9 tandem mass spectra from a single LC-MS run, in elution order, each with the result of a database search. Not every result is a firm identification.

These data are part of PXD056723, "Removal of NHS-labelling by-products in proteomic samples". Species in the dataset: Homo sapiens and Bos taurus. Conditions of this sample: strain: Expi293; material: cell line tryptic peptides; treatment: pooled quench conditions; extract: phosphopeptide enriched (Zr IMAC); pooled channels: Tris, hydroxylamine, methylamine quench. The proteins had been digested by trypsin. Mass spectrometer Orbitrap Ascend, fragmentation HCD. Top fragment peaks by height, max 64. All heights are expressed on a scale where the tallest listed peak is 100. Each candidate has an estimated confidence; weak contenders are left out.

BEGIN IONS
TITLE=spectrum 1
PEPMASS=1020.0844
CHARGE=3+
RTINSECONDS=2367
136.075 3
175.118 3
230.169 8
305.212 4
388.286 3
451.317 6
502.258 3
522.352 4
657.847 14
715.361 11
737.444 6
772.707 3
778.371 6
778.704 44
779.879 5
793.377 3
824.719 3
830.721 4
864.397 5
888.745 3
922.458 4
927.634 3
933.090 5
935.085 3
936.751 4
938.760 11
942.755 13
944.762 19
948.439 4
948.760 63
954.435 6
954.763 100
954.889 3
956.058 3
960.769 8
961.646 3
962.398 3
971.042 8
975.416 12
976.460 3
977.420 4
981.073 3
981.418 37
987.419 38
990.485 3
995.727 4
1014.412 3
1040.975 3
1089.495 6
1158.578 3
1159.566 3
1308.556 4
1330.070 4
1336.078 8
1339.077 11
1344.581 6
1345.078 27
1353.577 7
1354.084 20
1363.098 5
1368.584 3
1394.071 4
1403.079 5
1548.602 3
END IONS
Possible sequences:
1. [Acetyl]-SS[Phospho]SSSS[Phospho]PRETYEEDREYESQAK[TMTpro] - very low
2. [Acetyl]-S[Phospho]SSSSS[Phospho]PRETYEEDREYESQAK[TMTpro] - very low
3. [Acetyl]-S[Phospho]S[Phospho]SSSSPRETYEEDREYESQAK[TMTpro] - very low
4. [Acetyl]-SSS[Phospho]SSS[Phospho]PRETYEEDREYESQAK[TMTpro] - very low
Positional isomers that this scan does not fully resolve.
Peak annotations under the best match: prec-H3PO4+++ at 987.419; y8++ at 657.847; y9++ at 715.361; y4+ at 737.444; y1+ at 451.317; y10++ at 779.879; y2+ at 522.352; tag ion at 305.212; imm(Y) at 136.075; prec-NH3+++ at 1014.412; y13++ at 976.460; y7+ at 1158.578; y14++ at 1040.975

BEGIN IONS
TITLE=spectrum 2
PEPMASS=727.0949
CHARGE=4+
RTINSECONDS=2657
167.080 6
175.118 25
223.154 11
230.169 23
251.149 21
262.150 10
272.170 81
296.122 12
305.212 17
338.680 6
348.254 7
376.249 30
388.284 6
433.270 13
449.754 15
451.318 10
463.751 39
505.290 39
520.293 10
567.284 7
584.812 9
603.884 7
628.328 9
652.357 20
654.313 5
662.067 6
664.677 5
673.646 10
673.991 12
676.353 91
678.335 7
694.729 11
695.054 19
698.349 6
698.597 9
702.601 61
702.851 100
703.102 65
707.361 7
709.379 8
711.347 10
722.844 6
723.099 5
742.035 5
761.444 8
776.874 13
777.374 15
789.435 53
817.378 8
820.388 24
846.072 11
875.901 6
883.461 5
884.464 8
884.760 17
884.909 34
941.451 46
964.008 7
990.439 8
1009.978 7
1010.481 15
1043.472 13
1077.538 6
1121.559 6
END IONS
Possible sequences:
1. [TMTpro]-QQDLHLESPQRQPEYSPES[Phospho]PR - high
2. [TMTpro]-QQDLHLESPQRQPEYS[Phospho]PESPR - very low
Positional isomers that this scan does not fully resolve.
Peak annotations under the best match: prec-H3PO4++++ isotope at 702.851; b3+ at 676.353; y2+ at 272.170; prec-H3PO4++++ 2nd isotope at 703.102; prec-H3PO4++++ at 702.601; b4+ at 789.435; y16-H3PO4++ at 941.451; b5++ at 463.751; y15-H3PO4++ at 884.909; y1+ at 175.118; y14-H3PO4++ at 820.388; int(LH) at 251.149; tag ion at 305.212; y17-H3PO4++ isotope at 1010.481; y13-H3PO4++ isotope at 777.374; y13-H3PO4++ at 776.874; y9-H3PO4+ at 1043.472; b1+ at 433.270; int(LH-CO) at 223.154; b6++ at 520.293; b7++ at 584.812; b8++ at 628.328; y7-H3PO4+ at 817.378; a4+ at 761.444; y16++ at 990.439; y17-H3PO4++ at 1009.978; y5-H3PO4+ at 567.284; prec-NH3++++ at 722.844; b15++ at 1077.538; y6-H3PO4+ at 654.313; prec-NH3++++ isotope at 723.099

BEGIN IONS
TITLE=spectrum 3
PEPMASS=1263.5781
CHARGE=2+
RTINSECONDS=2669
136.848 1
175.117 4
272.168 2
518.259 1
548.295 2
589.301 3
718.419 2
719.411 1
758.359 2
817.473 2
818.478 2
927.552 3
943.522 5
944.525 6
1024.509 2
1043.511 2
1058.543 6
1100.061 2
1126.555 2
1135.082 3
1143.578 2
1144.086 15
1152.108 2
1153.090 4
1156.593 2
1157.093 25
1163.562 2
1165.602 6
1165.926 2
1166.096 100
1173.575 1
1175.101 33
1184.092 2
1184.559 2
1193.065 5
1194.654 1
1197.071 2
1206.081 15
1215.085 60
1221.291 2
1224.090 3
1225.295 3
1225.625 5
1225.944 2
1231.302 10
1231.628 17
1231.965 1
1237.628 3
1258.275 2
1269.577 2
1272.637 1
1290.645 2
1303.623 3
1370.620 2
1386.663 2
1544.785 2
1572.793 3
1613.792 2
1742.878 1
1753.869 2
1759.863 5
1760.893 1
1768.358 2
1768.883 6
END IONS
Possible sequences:
1. [TMTpro]-S[Phospho]RTSVQT[Phospho]EDDQLIAGQSAR - low
2. [TMTpro]-SRTS[Phospho]VQT[Phospho]EDDQLIAGQSAR - very low
3. [TMTpro]-SRT[Phospho]SVQT[Phospho]EDDQLIAGQSAR - very low
Positional isomers that this scan does not fully resolve.
Peak annotations under the best match: y10+ at 1058.543; y9+ isotope at 944.525; y9+ at 943.522; y1+ at 175.117; y6+ at 589.301; b7-H3PO4+ at 1126.555; b6+ at 1043.511; b9-H3PO4+ at 1370.620; b5-H3PO4+ at 817.473; y5+ at 518.259; y11+ at 1173.575

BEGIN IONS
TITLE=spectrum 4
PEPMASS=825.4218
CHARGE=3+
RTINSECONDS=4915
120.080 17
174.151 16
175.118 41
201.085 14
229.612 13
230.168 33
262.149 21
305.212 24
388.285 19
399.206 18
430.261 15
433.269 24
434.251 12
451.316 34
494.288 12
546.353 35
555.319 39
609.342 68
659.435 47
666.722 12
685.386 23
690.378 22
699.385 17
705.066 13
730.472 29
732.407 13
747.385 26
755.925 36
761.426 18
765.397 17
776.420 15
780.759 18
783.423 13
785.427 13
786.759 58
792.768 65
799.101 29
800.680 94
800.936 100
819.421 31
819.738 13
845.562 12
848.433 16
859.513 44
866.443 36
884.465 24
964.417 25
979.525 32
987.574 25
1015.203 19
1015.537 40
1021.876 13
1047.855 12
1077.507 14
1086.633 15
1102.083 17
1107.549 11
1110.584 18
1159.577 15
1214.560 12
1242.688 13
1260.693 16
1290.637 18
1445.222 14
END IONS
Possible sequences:
1. [TMTpro]-QLLAEQVSSHITSS[Phospho]PLHSR - high
Peak annotations: y5+ at 609.342; prec-H3PO4+++ at 792.768; b3+ at 659.435; b5+ at 859.513; y1+ at 175.118; y8-H3PO4+ at 866.443; b11++ at 755.925; b2+ at 546.353; y9-H3PO4+ at 979.525; prec-H2O+++ at 819.421; b4+ at 730.472; y8+ at 964.417; b6+ at 987.574; b1+ at 433.269; tag ion at 305.212; b10-H2O++ at 690.378; y2+ at 262.149; y12-H3PO4+ at 1290.637; y3+ at 399.206; b10++ at 699.385; y7-H3PO4+ at 765.397; b9+ at 1260.693; b7+ at 1086.633; y9+ at 1077.507; int(AE) at 201.085; b9-H2O+ at 1242.688; y10+ at 1214.560

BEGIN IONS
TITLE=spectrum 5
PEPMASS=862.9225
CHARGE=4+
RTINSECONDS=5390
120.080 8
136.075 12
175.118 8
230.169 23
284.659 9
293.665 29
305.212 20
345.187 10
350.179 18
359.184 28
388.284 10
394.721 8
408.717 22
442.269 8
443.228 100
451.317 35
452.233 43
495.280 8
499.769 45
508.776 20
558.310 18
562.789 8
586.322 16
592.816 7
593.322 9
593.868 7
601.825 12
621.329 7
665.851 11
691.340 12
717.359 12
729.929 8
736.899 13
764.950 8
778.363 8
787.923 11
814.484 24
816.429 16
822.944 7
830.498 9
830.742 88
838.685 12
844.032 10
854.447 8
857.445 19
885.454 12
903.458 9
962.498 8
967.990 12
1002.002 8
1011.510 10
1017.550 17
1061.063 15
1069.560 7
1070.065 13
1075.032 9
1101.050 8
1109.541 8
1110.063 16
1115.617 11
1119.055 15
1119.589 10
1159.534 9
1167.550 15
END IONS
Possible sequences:
1. [TMTpro]-HGSMVSLVSGASGYS[Phospho]ATSTS[Phospho]SFK[TMTpro]K[TMTpro] - very low
2. [TMTpro]-HGSMVSLVSGASGYS[Phospho]ATSTSS[Phospho]FK[TMTpro]K[TMTpro] - very low
3. [TMTpro]-HGSMVSLVSGASGYS[Phospho]ATS[Phospho]TSSFK[TMTpro]K[TMTpro] - very low
4. [TMTpro]-HGSMVSLVSGASGYSAT[Phospho]STS[Phospho]SFK[TMTpro]K[TMTpro] - very low
Positional isomers that this scan does not fully resolve.
Peak annotations under the best match: b6-H2O++ at 443.228; b7-H2O++ at 499.769; b6++ at 452.233; y1+ at 451.317; b3++ at 293.665; b4++ at 359.184; b5++ at 408.717; b7++ at 508.776; tag ion at 305.212; y10-H3PO4++ at 857.445; b8++ at 558.310; b4-H2O++ at 350.179; b5+ at 816.429; b3+ at 586.322; y16++ at 1167.550; y7++ at 736.899; b4+ at 717.359; b6-H2O+ at 885.454; b9++ at 601.825; imm(Y) at 136.075; b11++ at 665.851; b8+ at 1115.617; b6+ at 903.458; b3-H2O++ at 284.659; y15-H3PO4++ at 1075.032; b9-H2O++ isotope at 593.322; imm(F) at 120.080; b1+ at 442.269; y5-H3PO4++ at 593.868; b9-H2O++ at 592.816; b10-H2O++ at 621.329; y9++ at 822.944

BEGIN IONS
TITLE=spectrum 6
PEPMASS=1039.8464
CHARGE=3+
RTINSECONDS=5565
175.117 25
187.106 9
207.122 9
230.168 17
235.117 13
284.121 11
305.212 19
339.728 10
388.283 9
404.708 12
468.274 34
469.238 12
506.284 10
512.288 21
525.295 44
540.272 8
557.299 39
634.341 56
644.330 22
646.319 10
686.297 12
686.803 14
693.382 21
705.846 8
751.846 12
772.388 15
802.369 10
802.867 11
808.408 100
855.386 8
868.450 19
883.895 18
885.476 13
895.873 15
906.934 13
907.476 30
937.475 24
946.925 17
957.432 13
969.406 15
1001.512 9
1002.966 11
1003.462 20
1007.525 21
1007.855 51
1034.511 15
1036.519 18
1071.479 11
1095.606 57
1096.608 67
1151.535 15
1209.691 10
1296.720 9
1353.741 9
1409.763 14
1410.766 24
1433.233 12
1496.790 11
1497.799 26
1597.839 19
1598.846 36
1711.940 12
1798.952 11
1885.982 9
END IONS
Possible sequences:
1. [TMTpro]-NSQPHS[Phospho]PTSSLTSGGSLPLLQSPPSTR - very high
Peak annotations: y10+ isotope at 1096.608; y10+ at 1095.606; b3+ at 634.341; y5+ at 557.299; y16+ isotope at 1598.846; y1+ at 175.117; b6-H3PO4+ at 937.475; y14+ isotope at 1410.766; y6+ at 644.330; b17-NH3++ at 1003.462; y16+ at 1597.839; tag ion at 305.212; b5+ at 868.450; y7+ at 772.388; y14+ at 1409.763; y8+ at 885.476; b11-H2O++ at 751.846; b6-H3PO4++ at 469.238; b12-NH3++ at 802.867; b17-H2O++ at 1002.966; y15+ at 1496.790; b2+ at 506.284; b12-H2O++ at 802.369; y5-NH3+ at 540.272

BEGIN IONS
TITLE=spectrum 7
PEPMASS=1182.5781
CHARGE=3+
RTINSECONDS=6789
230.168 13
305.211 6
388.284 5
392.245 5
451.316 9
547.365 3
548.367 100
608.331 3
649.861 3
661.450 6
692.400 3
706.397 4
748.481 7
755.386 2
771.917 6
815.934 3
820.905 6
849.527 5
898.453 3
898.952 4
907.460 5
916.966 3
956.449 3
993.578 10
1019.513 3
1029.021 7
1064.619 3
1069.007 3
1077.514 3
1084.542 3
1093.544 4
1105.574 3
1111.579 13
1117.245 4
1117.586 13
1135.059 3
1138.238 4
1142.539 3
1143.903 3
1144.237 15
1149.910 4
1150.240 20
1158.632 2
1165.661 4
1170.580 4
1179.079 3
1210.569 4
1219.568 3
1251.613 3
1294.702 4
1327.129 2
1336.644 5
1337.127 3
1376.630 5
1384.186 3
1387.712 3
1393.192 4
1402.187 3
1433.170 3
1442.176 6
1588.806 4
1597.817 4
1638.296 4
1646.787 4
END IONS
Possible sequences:
1. [TMTpro]-SFS[Phospho]K[TMTpro]EELMSS[Phospho]DLEETAGSTSIPK[TMTpro] - low
2. [TMTpro]-SFS[Phospho]K[TMTpro]EELMS[Phospho]SDLEETAGSTSIPK[TMTpro] - very low
Positional isomers that this scan does not fully resolve.
Peak annotations under the best match: y2+ at 548.367; y7+ at 993.578; y1+ at 451.316; y4+ at 748.481; b8-H3PO4++ at 771.917; tag ion at 305.211; b8++ at 820.905; y3+ at 661.450; b1+ at 392.245; y5+ at 849.527; y10+ at 1294.702; prec-H3PO4+++ at 1149.910; b7-H3PO4++ at 706.397; y9+ at 1165.661; y8+ at 1064.619; b3-H3PO4+ at 608.331; b13-H3PO4++ at 1077.514; b11-H3PO4++ at 956.449; b6-H3PO4++ at 649.861; b7++ at 755.386

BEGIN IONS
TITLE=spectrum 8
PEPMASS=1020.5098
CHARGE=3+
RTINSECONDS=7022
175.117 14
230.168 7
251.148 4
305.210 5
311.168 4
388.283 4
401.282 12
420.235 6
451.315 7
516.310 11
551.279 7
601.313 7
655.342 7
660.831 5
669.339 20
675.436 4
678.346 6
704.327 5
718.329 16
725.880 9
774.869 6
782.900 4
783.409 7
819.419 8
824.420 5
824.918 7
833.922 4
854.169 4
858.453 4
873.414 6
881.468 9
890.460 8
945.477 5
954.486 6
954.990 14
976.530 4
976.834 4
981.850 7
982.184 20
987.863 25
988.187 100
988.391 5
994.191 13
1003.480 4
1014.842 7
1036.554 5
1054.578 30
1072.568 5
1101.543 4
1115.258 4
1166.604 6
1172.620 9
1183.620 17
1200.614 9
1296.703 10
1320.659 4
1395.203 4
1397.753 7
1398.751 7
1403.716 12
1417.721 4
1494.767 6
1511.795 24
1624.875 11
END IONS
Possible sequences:
1. [TMTpro]-DRSSS[Phospho]APNVHINTIEPVNIDDLIR - low
2. [TMTpro]-DRS[Phospho]SSAPNVHINTIEPVNIDDLIR - very low
3. [TMTpro]-DRSS[Phospho]SAPNVHINTIEPVNIDDLIR - very low
Positional isomers that this scan does not fully resolve.
Peak annotations under the best match: y9+ at 1054.578; prec-H3PO4+++ at 987.863; y13+ at 1511.795; b10-H3PO4++ at 669.339; y10+ at 1183.620; b10++ at 718.329; y1+ at 175.117; y3+ at 401.282; y14+ at 1624.875; y4+ at 516.310; y11+ at 1296.703; y15++ at 881.468; b9-H3PO4+ at 1200.614; b11-H3PO4++ at 725.880; b5-H3PO4+ at 819.419; b6-H3PO4+ at 890.460; b12-H3PO4++ isotope at 783.409; y12+ isotope at 1398.751; b8-H3PO4++ at 551.279; y12+ at 1397.753; prec-NH3+++ at 1014.842; y13-NH3+ at 1494.767; b13-H2O++ at 873.414; b1+ at 420.235; b15-H3PO4++ at 954.486; b11++ at 774.869; y10-NH3+ at 1166.604; tag ion at 305.210; y18++ at 1036.554; b12-H3PO4++ at 782.900; int(PNV) at 311.168; b17++ at 1101.543; int(HI) at 251.148; y7+ at 858.453; b15++ at 1003.480; y23++ at 1320.659

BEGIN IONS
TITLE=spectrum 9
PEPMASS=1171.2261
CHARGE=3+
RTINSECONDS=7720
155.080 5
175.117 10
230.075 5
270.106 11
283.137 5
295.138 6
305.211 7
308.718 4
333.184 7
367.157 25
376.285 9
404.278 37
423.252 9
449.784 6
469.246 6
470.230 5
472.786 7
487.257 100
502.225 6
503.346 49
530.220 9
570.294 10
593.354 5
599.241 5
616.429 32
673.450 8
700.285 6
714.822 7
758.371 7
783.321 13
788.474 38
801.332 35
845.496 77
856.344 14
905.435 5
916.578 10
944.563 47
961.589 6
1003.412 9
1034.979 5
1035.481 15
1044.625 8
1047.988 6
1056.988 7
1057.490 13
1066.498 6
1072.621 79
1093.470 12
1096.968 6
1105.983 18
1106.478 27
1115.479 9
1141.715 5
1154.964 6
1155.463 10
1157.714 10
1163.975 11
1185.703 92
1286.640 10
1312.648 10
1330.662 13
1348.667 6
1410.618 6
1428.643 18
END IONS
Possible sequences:
1. [TMTpro]-VVLGDGVQLPPGDYSTT[Phospho]PGGTLFSTT[Phospho]PGGTR - low
2. [TMTpro]-VVLGDGVQLPPGDYS[Phospho]TTPGGTLFSTT[Phospho]PGGTR - very low
3. [TMTpro]-VVLGDGVQLPPGDY[Phospho]STTPGGTLFSTT[Phospho]PGGTR - very low
4. [TMTpro]-VVLGDGVQLPPGDYST[Phospho]TPGGTLFSTT[Phospho]PGGTR - very low
Positional isomers that this scan does not fully resolve.
Peak annotations under the best match: y5+ at 487.257; b9+ at 1185.703; b8+ at 1072.621; b6+ at 845.496; b2+ at 503.346; b7+ at 944.563; b5+ at 788.474; b1+ at 404.278; b3+ at 616.429; int(PPGD) at 367.157; y14+ at 1428.643; y8+ at 856.344; y14-H3PO4+ at 1330.662; y22++ at 1163.975; int(PGD) at 270.106; a9+ at 1157.714; y1+ at 175.117; y6-H3PO4+ at 570.294; y22-NH3++ at 1155.463; a1+ at 376.285; int(PPGDY) at 530.220; y9+ at 1003.412; a8+ at 1044.625; b4+ at 673.450; y14++ at 714.822; y3+ at 333.184; tag ion at 305.211; y8-H3PO4+ at 758.371; y14-H2O+ at 1410.618; y22-H2O++ at 1154.964; y5-H2O+ at 469.246; y9-H3PO4+ at 905.435; y5-NH3+ at 470.230; int(GDG) at 230.075; int(PG) at 155.080